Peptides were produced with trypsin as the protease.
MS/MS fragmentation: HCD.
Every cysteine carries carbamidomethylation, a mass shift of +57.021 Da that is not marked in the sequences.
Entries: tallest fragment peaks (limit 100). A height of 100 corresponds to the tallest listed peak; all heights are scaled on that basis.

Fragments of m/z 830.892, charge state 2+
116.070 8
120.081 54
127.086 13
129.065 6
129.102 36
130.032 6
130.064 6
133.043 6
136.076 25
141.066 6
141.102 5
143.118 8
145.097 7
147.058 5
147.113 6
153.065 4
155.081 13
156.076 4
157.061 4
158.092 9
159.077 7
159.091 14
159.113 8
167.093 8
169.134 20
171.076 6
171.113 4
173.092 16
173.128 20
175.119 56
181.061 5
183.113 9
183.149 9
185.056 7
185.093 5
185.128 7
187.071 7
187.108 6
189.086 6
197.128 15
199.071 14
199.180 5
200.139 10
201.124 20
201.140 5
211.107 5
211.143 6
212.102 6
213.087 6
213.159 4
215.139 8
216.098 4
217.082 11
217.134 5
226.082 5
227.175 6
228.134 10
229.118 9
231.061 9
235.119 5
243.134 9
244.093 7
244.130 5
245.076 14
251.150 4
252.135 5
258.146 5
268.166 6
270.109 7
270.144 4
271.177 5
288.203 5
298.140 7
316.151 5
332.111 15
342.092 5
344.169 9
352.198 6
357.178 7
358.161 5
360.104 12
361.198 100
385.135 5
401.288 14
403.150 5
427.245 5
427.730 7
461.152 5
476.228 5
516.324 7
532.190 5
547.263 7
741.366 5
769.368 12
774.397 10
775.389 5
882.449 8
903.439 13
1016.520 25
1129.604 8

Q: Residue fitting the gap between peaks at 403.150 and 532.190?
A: The interval measures 129.040 and matches glutamate (E), residue mass 129.043.

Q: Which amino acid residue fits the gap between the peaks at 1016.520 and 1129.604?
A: Measured gap 113.084 versus residue mass 113.084: a match to leucine or isoleucine (L/I).

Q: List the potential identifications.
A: ATDDEILENIADWR (confidence 0.99)

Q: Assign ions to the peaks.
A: a2 = 145.097 | b2-H2O = 155.081 | y1-NH3 = 158.092 | imm W = 159.091 | b2 = 173.092 | y1 = 175.119 | b3-H2O = 270.109 | TDD internal = 332.111 | DDE-H2O internal = 342.092 | y2-NH3 = 344.169 | LEN internal = 357.178 | DEI internal = 358.161 | DDE internal = 360.104 | y2 = 361.198 | b4-H2O = 385.135 | b4 = 403.150 | TDDE internal = 461.152 | y3 = 476.228 | b5 = 532.190 | y4 = 547.263 | y6 = 774.397 | y7 = 903.439 | y8 = 1016.520 | y9 = 1129.604